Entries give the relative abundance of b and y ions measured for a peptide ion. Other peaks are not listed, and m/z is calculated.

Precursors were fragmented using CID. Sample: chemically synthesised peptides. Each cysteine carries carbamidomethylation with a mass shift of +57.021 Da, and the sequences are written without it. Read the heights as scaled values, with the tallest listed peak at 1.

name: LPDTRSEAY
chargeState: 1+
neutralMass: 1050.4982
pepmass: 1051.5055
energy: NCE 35
data:
  427.219: 0.01  # b(4)+
  469.193: 0.01  # y(4)+
  583.320: 0.02  # b(5)+
  625.294: 0.02  # y(5)+
  670.352: 0.01  # b(6)+
  726.342: 1.00  # y(6)+
  799.394: 0.08  # b(7)+
  841.369: 0.21  # y(7)+
  870.432: 0.04  # b(8)+
  938.421: 0.01  # y(8)+

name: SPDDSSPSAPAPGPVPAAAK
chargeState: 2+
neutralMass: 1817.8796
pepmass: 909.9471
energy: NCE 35
data:
  289.187: 0.01  # y(3)+
  300.119: 0.01  # b(3)+
  360.224: 0.01  # y(4)+
  415.146: 0.07  # b(4)+
  457.277: 0.22  # y(5)+
  488.285: 0.01  # y(11)++
  502.178: 0.02  # b(5)+
  523.803: 0.01  # y(12)++
  556.345: 0.01  # y(6)+
  589.210: 0.07  # b(6)+
  615.846: 0.06  # y(14)++
  653.398: 0.03  # y(7)+
  659.362: 0.02  # y(15)++
  686.263: 0.01  # b(7)+
  702.878: 0.02  # y(16)++
  710.420: 0.03  # y(8)+
  760.391: 0.02  # y(17)++
  773.295: 0.03  # b(8)+
  807.472: 0.62  # y(9)+
  817.905: 0.03  # y(18)++
  844.332: 0.24  # b(9)+
  866.431: 0.04  # y(19)++
  878.509: 0.04  # y(10)+
  941.385: 0.01  # b(10)+
  975.562: 1.00  # y(11)+
  1012.422: 0.27  # b(11)+
  1046.599: 0.14  # y(12)+
  1109.475: 0.01  # b(12)+
  1133.631: 0.04  # y(13)+
  1166.496: 0.02  # b(13)+
  1230.684: 0.84  # y(14)+
  1263.549: 0.01  # b(14)+
  1317.716: 0.11  # y(15)+
  1362.617: 0.29  # b(15)+
  1404.748: 0.13  # y(16)+
  1459.670: 0.01  # b(16)+
  1519.775: 0.03  # y(17)+
  1530.707: 0.04  # b(17)+
  1601.744: 0.03  # b(18)+
  1634.802: 0.01  # y(18)+
  1672.781: 0.05  # b(19)+

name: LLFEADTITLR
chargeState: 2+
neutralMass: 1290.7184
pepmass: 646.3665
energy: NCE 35
data:
  227.175: 0.20  # b(2)+
  288.203: 0.07  # y(2)+
  302.195: 0.01  # y(5)++
  374.244: 0.11  # b(3)+
  389.251: 0.39  # y(3)+
  459.748: 0.01  # y(8)++
  502.335: 0.15  # y(4)+
  503.286: 0.20  # b(4)+
  533.282: 1.00  # y(9)++
  574.324: 0.16  # b(5)+
  589.824: 0.07  # y(10)++
  603.382: 0.17  # y(5)+
  689.350: 0.08  # b(6)+
  718.409: 0.48  # y(6)+
  789.446: 0.67  # y(7)+
  790.398: 0.28  # b(7)+
  903.482: 0.16  # b(8)+
  918.489: 0.44  # y(8)+
  1004.530: 0.04  # b(9)+
  1065.557: 0.95  # y(9)+
  1117.614: 0.02  # b(10)+
  1178.642: 0.01  # y(10)+

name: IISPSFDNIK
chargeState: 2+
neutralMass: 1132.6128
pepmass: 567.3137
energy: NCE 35
data:
  227.175: 0.26  # b(2)+
  260.197: 0.01  # y(2)+
  314.207: 0.17  # b(3)+
  318.671: 0.01  # y(5)++
  362.187: 0.01  # y(6)++
  374.240: 0.01  # y(3)+
  410.714: 0.05  # y(7)++
  454.230: 0.45  # y(8)++
  489.267: 0.01  # y(4)+
  498.292: 0.01  # b(5)+
  510.772: 0.01  # y(9)++
  636.335: 0.01  # y(5)+
  645.361: 0.01  # b(6)+
  723.367: 0.01  # y(6)+
  760.388: 0.01  # b(7)+
  820.420: 0.37  # y(7)+
  874.430: 0.01  # b(8)+
  907.452: 1.00  # y(8)+
  987.515: 0.01  # b(9)+
  1020.536: 0.01  # y(9)+

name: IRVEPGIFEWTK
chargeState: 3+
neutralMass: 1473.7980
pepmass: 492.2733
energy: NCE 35
data:
  147.113: 0.01  # y(1)+
  185.134: 0.01  # b(3)++
  248.160: 0.01  # y(2)+
  249.655: 0.01  # b(4)++
  270.192: 0.01  # b(2)+
  282.145: 0.01  # y(4)++
  298.182: 0.01  # b(5)++
  326.692: 0.03  # b(6)++
  355.679: 0.38  # y(5)++
  369.261: 0.12  # b(3)+
  383.235: 1.00  # b(7)++
  412.221: 0.05  # y(6)++
  434.240: 0.04  # y(3)+
  440.732: 0.01  # y(7)++
  456.769: 0.11  # b(8)++
  498.303: 0.03  # b(4)+
  521.290: 0.03  # b(9)++
  553.779: 0.01  # y(9)++
  563.282: 0.10  # y(4)+
  595.356: 0.01  # b(5)+
  603.314: 0.01  # y(10)++
  614.330: 0.02  # b(10)++
  652.378: 0.15  # b(6)+
  664.854: 0.06  # b(11)++
  681.364: 0.01  # y(11)++
  710.351: 0.59  # y(5)+
  765.462: 0.17  # b(7)+
  823.435: 0.02  # y(6)+
  880.456: 0.01  # y(7)+
  912.530: 0.01  # b(8)+
  977.509: 0.01  # y(8)+
  1041.573: 0.01  # b(9)+